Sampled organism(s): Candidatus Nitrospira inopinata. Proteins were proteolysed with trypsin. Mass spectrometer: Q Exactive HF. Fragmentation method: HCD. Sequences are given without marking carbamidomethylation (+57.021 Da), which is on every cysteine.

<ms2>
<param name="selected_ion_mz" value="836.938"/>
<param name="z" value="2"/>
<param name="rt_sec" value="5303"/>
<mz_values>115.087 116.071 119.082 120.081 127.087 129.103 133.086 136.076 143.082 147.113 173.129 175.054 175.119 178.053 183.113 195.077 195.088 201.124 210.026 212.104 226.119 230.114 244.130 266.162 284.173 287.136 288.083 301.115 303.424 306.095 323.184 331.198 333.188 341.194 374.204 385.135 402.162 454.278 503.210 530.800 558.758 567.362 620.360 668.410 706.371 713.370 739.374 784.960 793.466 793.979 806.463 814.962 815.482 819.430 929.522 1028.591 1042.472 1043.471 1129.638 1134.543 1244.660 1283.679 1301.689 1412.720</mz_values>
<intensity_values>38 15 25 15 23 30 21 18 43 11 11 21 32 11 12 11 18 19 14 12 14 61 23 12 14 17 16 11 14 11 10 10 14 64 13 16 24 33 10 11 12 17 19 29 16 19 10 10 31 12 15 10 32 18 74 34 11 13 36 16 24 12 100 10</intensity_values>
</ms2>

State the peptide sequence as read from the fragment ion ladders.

The neutral mass of the precursor (m/z 836.938, 2+) is 1671.861 Da.

The y ladder begins at 19.018 (water plus a proton) and is read from the C-terminus:
y1 147.113: +128.095 = K
y2 284.173: +137.060 = H
y3 341.194: +57.021 = G
y4 454.278: +113.084 = L/I
y5 567.362: +113.084 = L/I
y6 668.410: +101.048 = T
y7 815.482: +147.072 = F
y8 929.522: +114.040 = N
y9 1028.591: +99.069 = V
y10 1129.638: +101.047 = T
y11 1244.660: +115.022 = D
y12 1301.689: +57.029 = G
Between the last y ion and the whole peptide (MH+): 371.18 = a gap, not read here

b ions: N-terminus first, starting mass one proton (1.007):
b? 143.082: +142.075 = possibly A + A
b? 244.130: +101.048 = T

From b 244.130, y 1301.689 and the neutral mass: 128.06 = Q

From these steps alone: [gap 142.075]TQGDTVNFTLLGHK. Mass does not tell L from I, so L stands for either.

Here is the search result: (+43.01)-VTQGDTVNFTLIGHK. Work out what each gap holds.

142.075 = (+43.01)-V (calculated 142.074)
The peptide's calculated mass is 1671.858 Da.

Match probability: 0.85
Ions assigned:
- 147.113: y1
- 284.173: y2
- 341.194: y3
- 454.278: y4
- 567.362: y5
- 668.410: y6
- 815.482: y7
- 929.522: y8
- 1028.591: y9
- 1129.638: y10
- 1244.660: y11
- 1301.689: y12
- 143.082: b1
- 244.130: b2
- 129.103: y1-H2O
- 266.162: y2-H2O
- 323.184: y3-H2O
- 1283.679: y12-H2O
- 1412.720: y13-NH3
- 706.371: y13-H2O(2+)
- 226.119: b2-H2O
- 115.087: a1
- 173.129: internal-TV-CO
- 183.113: internal-TV-H2O
- 195.088: internal-GH
- 201.124: internal-TV
- 212.104: internal-TQ-H2O
- 230.114: internal-TQ
- 287.136: internal-TQG
- 301.115: internal-QGD
- 402.162: internal-TQGD
- 120.081: immonium F